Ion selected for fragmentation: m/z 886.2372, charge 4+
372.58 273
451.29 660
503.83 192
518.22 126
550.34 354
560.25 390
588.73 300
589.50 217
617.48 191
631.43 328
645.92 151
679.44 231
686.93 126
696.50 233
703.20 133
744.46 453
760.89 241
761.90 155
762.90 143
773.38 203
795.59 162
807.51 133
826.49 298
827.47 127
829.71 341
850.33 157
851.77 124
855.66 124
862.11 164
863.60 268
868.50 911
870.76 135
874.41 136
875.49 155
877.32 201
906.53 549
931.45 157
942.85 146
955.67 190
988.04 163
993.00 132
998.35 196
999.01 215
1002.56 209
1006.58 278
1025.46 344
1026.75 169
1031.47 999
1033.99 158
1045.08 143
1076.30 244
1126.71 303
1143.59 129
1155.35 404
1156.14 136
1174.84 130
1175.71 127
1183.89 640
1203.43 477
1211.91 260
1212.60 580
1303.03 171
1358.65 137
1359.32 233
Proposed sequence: (+304.21)-NVLIFDLGGGTFDVSILTIEDGIFEVK(+304.21) with a sodium ion in place of a proton (+21.982 Da) (unlocalised) - 90%
Neutral mass: 3540.920 Da
What each peak is: y1 451.29; b2 518.22; y2 550.34; b3 631.43; y3 679.44; b4 744.46; y11^2+ 795.59; y4 826.49; y15^2+ 1002.56; b6 1006.58; y16^2+ 1076.30; y17^2+ 1126.71; y18^2+ 1155.35; y19^2+ 1183.89; y20^2+ 1212.60; y9-17 or b23^2+ 1358.65

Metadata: In terms of species, the sample is from Mus musculus. Sample conditions: strain: E14 embryonic stem cells, DPY30-mAID; material: cells; extract: immunoprecipitate; mixed conditions: vehicle (DMSO) 0 h and auxin 8 h; anti-RNA polymerase II and IgG control pull-downs. Cleaved with trypsin. Instrument used: Orbitrap Fusion Lumos. Fragmentation used: CID. Fragment m/z values are accurate only to about 0.5.